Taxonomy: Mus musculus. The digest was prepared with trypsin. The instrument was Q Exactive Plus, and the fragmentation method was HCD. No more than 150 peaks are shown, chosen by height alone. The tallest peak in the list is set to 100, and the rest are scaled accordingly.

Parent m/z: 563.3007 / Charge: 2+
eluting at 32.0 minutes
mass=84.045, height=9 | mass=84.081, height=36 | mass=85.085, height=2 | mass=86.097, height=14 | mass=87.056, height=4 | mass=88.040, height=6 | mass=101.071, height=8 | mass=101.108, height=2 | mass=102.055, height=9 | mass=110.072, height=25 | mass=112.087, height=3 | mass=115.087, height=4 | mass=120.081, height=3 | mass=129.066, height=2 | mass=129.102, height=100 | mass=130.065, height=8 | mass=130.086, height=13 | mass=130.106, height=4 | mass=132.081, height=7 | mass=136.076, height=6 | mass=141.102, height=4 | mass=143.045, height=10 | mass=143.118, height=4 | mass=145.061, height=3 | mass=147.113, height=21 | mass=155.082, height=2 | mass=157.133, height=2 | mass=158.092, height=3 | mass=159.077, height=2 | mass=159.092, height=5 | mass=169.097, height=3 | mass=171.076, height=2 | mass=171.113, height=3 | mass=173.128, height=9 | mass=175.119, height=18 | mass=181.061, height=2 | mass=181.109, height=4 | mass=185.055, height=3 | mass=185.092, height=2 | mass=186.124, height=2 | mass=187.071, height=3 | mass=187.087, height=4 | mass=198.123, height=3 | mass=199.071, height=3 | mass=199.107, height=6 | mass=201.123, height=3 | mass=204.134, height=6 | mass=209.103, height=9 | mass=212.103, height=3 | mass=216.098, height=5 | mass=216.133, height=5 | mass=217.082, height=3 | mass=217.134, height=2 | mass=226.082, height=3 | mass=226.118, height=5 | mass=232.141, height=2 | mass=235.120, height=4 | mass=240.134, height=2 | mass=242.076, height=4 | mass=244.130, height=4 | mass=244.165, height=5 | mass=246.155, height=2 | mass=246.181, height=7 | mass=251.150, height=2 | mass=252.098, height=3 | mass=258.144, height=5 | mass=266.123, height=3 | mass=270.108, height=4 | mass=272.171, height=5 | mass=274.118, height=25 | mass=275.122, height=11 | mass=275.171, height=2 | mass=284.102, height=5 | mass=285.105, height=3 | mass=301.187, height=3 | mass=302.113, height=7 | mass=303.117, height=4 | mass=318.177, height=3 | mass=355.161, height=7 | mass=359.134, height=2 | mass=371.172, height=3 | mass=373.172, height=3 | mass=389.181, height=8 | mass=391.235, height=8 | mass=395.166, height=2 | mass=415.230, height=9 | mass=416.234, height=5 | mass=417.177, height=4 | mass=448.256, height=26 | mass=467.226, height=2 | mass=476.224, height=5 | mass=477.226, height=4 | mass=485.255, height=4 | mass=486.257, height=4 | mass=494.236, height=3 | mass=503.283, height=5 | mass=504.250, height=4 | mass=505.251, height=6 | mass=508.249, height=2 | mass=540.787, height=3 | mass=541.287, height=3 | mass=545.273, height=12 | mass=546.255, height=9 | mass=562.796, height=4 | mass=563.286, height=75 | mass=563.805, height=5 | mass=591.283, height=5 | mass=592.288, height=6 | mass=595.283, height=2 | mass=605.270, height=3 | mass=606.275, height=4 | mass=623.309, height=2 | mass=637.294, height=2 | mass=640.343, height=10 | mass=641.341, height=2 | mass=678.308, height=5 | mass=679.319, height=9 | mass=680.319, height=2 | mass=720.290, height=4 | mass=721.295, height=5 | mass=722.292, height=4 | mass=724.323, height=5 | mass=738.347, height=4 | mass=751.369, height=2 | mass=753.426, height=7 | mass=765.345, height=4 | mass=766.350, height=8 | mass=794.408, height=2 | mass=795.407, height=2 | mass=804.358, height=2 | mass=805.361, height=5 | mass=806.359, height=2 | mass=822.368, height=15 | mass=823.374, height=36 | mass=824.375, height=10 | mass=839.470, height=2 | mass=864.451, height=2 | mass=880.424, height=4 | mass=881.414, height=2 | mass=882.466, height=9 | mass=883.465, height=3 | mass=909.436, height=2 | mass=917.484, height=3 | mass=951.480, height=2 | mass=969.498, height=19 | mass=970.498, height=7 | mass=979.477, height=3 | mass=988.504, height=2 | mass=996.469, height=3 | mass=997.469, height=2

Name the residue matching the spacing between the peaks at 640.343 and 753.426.
It works out to 113.083, which fits leucine or isoleucine (L/I) (residue mass 113.084).

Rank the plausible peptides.
(cam)-VSELHQEVK
Reliability: fairly confident
Competing matches: -

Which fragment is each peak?
imm(E-H2O) 84.045; imm(K-NH3) 84.081; imm(K-NH3) iso1 85.085; imm(L/I) 86.097; imm(Q) 101.071; imm(K) 101.108; imm(E) 102.055; imm(H) 110.072; a1 129.102; y1-NH3 130.086; a1 iso1 130.106; y1 147.113; a2 216.133; b2-H2O 226.118; b2 244.130; y2 246.181; b3-H2O 355.161; b3 373.172; int(HQE) 395.166; int(SELH) 467.226; y8++ 485.255; b4 486.257; int(HQEV) 494.236; y4 503.283; int(ELHQ) 508.249; b5 623.309; y5 640.343; y5 iso1 641.341; b6 751.369; y6 753.426; y7-H2O 864.451; b7 880.424; y7 882.466; y7 iso1 883.465; y8-H2O 951.480; y8 969.498; y8 iso1 970.498; b8 979.477

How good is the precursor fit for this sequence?
The calculated m/z comes out at 563.2986, for an error of +3.8 ppm.

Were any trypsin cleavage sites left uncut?
Missed cleavages: none.